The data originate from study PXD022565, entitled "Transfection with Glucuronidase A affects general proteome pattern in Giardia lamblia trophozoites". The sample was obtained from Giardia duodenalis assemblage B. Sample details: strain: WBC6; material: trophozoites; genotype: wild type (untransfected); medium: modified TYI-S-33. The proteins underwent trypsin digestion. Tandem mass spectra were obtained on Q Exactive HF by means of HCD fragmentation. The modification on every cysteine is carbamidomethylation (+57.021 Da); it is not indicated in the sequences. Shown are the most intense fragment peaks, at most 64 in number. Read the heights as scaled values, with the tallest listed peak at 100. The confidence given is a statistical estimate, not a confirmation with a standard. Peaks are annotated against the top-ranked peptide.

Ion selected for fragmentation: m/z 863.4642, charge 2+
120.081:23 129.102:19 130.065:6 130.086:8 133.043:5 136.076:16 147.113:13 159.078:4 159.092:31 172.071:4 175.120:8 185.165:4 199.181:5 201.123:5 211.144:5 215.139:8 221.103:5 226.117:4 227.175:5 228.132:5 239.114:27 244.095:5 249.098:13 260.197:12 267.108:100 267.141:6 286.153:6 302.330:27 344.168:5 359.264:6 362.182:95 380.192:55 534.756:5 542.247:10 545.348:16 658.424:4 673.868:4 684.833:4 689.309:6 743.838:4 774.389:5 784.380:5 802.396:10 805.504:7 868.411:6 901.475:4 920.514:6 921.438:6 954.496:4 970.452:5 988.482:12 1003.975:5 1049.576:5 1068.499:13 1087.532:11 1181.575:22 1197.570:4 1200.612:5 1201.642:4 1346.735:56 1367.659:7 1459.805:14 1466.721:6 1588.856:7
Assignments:
| m/z | ion |
|---|---|
| 147.11 | y1+ |
| 260.20 | y2+ |
| 359.26 | y3+ |
| 545.35 | y4+ |
| 658.42 | y5+ |
| 805.50 | y6+ |
| 920.51 | y7+ |
| 1049.58 | y8+ |
| 1346.74 | y11+ |
| 673.87 | y11++ |
| 1459.81 | y12+ |
| 1588.86 | y13+ |
| 267.11 | b2+ |
| 380.19 | b3+ |
| 921.44 | b8+ |
| 1068.50 | b9+ |
| 534.76 | b9++ |
| 1181.58 | b10+ |
| 1367.66 | b11+ |
| 1466.72 | b12+ |
| 129.10 | y1-H2O+ |
| 130.09 | y1-NH3+ |
| 249.10 | b2-H2O+ |
| 362.18 | b3-H2O+ |
| 239.11 | a2+ |
| 201.12 | internal SI |
| 211.14 | internal IP |
| 286.15 | internal WV |
| 542.25 | internal PSIED |
| 689.31 | internal PSIEDF |
| 120.08 | imm(F) |
| 159.09 | imm(W) |
Top hit: HEIPSIEDFIWVLK
Confidence: 99%
Calculated monoisotopic mass: 1724.9138 Da; Explained intensity: 74%; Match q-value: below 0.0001; From protein: Serine/threonine protein phosphatase 7 (QR46_2519, A0A132NUX6); Position in protein: 40-53; Measured neutral mass: 1724.914 Da; Order not fixed by the main ion series: P4-I6